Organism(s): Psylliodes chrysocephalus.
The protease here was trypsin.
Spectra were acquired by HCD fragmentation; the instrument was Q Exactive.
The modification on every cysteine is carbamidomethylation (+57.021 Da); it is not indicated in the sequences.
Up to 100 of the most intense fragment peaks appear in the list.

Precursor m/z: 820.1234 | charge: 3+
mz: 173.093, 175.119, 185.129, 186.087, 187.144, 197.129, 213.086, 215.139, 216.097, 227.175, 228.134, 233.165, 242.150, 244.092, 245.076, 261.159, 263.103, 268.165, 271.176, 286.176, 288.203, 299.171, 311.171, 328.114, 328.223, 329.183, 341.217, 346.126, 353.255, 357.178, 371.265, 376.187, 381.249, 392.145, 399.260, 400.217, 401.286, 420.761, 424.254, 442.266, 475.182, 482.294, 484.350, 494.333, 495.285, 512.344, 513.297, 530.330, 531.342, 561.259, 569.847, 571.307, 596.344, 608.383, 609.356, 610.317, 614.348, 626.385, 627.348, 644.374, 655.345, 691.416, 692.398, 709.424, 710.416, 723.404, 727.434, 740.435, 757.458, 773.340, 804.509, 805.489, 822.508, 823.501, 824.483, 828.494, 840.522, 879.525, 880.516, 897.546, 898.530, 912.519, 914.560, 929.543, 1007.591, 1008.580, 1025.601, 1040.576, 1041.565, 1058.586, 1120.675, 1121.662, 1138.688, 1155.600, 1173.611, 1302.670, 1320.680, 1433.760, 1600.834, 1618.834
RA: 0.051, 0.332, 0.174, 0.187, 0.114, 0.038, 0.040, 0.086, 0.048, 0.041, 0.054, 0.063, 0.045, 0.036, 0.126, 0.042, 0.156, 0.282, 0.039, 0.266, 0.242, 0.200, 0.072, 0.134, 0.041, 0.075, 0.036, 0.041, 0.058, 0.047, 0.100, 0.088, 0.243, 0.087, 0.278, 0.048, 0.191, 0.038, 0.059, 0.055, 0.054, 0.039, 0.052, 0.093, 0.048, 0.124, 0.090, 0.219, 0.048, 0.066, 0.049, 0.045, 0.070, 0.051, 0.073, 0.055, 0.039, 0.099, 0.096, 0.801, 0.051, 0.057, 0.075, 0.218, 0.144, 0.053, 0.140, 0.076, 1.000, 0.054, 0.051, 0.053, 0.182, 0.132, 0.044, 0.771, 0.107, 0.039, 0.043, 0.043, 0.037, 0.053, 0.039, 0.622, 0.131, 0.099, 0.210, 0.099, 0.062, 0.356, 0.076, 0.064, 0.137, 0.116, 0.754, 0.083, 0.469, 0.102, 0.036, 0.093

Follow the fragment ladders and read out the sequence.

Precursor m/z 820.1234, charge 3+, neutral mass 2457.348 Da.

Series: y; read from: C-terminus; start: water plus a proton (19.018):
y1 175.119: +156.101 = R
y2 288.203: +113.084 = L/I
y3 401.286: +113.083 = L/I
y4 530.330: +129.044 = E
y5 644.374: +114.044 = N
y6 757.458: +113.084 = L/I
y7 828.494: +71.036 = A
y8 929.543: +101.049 = T
y9 1058.586: +129.043 = E
y10 1173.611: +115.025 = D
y11 1320.680: +147.069 = F
y12 1433.760: +113.080 = L/I
y14 1618.834: +185.074 = a gap, perhaps A + N, or G + Q
Intact peptide (MH+) less the final y ion: 839.52 = a gap, not read here

Beginning at a proton (1.007), read the b ions from the N-terminus:
b2 185.129: +184.122 = a gap, perhaps A + L/I
b3 286.176: +101.047 = T
b4 399.260: +113.084 = L/I
b5 512.344: +113.084 = L/I
b6 626.385: +114.041 = N
b7 727.434: +101.049 = T
b8 840.522: +113.088 = L/I
b9 897.546: +57.024 = G
b10 1025.601: +128.055 = Q
b11 1138.688: +113.087 = L/I

Combined: <gap 184.122>TLLNTLGQLFDETALNELLR. These steps give only the mass of each gap. I and L are not distinguished.

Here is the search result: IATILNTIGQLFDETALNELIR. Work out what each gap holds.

184.122 = IA (calculated 184.121)
Its calculated mass is 2457.348 Da, and the precursor gives 2457.348.

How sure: high, 99%
Fragment annotation:
- AT internal, 173.09
- y1, 175.12
- b2, 185.13
- GQ internal, 186.09
- TI-CO internal, 187.14
- TI-H2O internal, 197.13
- TI internal, 215.14
- NT internal, 216.10
- IL internal, 227.18
- LN internal, 228.13
- LF-CO internal, 233.17
- QL internal, 242.15
- NE internal, 244.09
- DE internal, 245.08
- LF internal, 261.16
- FD internal, 263.10
- b3-H2O, 268.17
- y2-NH3, 271.18
- b3, 286.18
- y2, 288.20
- IGQ internal, 299.17
- LNT-H2O internal, 311.17
- DET-H2O internal, 328.11
- TIL internal, 328.22
- LNT internal, 329.18
- ILN internal, 341.22
- DET internal, 346.13
- LNE internal, 357.18
- a4, 371.27
- LFD internal, 376.19
- b4-H2O, 381.25
- FDE internal, 392.15
- b4, 399.26
- TIGQ internal, 400.22
- y3, 401.29
- TILN internal, 442.27
- a5, 484.35
- b5-H2O, 494.33
- b5, 512.34
- y4, 530.33
- b6-H2O, 608.38
- b6-NH3, 609.36
- b6, 626.39
- y5-NH3, 627.35
- y5, 644.37
- b7-H2O, 709.42
- b7, 727.43
- y6-NH3, 740.44
- y6, 757.46
- b8-H2O, 822.51
- y7, 828.49
- b8, 840.52
- b9-H2O, 879.53
- b9-NH3, 880.52
- b9, 897.55
- y8-NH3, 912.52
- y8, 929.54
- b10-H2O, 1007.59
- b10-NH3, 1008.58
- b10, 1025.60
- y9-H2O, 1040.58
- y9-NH3, 1041.57
- y9, 1058.59
- b11-H2O, 1120.68
- b11-NH3, 1121.66
- b11, 1138.69
- y10-H2O, 1155.60
- y10, 1173.61
- y11-H2O, 1302.67
- y11, 1320.68
- y12, 1433.76
- y14-H2O, 1600.83
- y14, 1618.83